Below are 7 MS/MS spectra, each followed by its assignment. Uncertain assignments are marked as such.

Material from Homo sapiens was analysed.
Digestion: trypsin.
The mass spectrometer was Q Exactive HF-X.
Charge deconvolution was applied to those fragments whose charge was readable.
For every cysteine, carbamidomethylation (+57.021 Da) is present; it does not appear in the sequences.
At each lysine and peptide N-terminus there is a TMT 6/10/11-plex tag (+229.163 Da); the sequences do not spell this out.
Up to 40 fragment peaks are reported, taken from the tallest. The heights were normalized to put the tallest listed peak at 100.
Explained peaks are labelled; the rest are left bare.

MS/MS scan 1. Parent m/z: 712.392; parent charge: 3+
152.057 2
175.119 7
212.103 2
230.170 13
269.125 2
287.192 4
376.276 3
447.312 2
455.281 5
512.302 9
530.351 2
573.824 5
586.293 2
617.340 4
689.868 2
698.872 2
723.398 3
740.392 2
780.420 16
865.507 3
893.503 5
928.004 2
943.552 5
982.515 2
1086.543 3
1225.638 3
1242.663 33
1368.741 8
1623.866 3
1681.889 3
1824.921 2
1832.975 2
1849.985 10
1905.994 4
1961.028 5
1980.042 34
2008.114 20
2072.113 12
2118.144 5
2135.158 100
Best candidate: unknown

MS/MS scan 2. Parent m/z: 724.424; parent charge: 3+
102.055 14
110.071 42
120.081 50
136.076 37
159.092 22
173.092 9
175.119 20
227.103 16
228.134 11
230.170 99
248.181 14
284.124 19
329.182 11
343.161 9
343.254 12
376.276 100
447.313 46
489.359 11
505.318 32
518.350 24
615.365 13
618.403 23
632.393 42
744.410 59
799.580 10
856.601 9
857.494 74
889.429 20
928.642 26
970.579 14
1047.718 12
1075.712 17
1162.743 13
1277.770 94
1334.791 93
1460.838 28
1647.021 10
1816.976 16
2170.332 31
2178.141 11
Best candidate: unknown

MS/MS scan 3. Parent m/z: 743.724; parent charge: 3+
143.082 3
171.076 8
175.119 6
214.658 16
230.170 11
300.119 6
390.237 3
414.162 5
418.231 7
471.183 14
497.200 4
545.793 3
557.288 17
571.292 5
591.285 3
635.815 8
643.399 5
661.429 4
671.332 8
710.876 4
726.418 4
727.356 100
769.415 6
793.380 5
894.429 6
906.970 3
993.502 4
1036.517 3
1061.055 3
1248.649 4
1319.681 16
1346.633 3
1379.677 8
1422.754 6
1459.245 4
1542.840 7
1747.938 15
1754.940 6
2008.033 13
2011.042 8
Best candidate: unassigned

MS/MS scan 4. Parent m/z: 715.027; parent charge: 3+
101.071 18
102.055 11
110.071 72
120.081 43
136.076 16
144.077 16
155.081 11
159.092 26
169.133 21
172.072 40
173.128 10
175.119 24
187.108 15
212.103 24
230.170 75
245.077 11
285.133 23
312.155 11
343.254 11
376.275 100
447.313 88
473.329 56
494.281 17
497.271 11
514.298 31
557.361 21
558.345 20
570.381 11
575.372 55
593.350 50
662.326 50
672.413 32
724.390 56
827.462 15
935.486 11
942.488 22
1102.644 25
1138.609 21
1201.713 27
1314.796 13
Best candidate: unknown

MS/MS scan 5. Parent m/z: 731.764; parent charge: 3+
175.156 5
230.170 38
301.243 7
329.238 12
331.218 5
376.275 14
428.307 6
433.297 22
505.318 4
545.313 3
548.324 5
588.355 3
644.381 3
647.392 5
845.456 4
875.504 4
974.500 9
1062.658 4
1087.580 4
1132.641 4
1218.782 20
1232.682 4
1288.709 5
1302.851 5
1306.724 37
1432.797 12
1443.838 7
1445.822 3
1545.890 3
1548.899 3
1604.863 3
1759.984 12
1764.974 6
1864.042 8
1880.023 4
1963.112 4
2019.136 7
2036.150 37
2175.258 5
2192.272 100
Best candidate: no reliable match

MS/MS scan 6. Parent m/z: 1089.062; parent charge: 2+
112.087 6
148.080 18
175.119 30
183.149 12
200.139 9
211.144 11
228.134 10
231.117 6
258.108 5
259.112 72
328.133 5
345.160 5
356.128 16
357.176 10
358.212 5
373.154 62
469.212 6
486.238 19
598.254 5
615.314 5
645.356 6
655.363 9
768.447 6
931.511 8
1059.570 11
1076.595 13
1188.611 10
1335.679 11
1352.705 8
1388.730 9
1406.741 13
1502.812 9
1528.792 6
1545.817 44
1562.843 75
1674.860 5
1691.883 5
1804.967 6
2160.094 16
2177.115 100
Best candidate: no reliable match

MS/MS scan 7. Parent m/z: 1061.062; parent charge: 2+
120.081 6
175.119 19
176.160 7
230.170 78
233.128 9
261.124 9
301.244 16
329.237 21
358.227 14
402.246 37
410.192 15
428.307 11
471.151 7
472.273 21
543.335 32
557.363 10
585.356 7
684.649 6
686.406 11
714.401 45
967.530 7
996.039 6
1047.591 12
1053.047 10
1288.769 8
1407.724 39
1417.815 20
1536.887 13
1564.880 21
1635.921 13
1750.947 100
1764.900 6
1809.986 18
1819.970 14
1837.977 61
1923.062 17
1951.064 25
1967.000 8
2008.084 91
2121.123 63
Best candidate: no reliable match